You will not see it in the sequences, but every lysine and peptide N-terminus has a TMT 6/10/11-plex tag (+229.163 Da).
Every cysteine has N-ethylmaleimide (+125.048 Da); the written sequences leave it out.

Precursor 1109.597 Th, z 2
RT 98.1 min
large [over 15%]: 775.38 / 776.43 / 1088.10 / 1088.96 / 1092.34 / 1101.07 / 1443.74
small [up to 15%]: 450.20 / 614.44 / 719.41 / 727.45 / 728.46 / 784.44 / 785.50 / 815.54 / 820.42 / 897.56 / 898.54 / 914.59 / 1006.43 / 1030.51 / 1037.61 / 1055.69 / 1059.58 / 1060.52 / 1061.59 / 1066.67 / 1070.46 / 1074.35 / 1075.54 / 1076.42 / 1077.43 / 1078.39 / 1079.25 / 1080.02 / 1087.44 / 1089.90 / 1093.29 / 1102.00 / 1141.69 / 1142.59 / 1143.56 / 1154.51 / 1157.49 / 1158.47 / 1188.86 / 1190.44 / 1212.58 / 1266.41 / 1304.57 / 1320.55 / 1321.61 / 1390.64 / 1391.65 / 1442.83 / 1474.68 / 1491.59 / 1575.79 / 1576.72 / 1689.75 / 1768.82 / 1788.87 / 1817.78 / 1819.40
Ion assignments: none
Rank 1: no peptide assigned
Precursor neutral mass: 2217.179 Da

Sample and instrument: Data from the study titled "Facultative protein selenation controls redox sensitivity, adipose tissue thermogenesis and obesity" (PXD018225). The biological source of the sample is Mus musculus. The proteins had been digested by trypsin. Fragment spectra were generated by CID and measured on LTQ Orbitrap Velos. Fragments were measured at unit resolution, so match them within 0.5 m/z.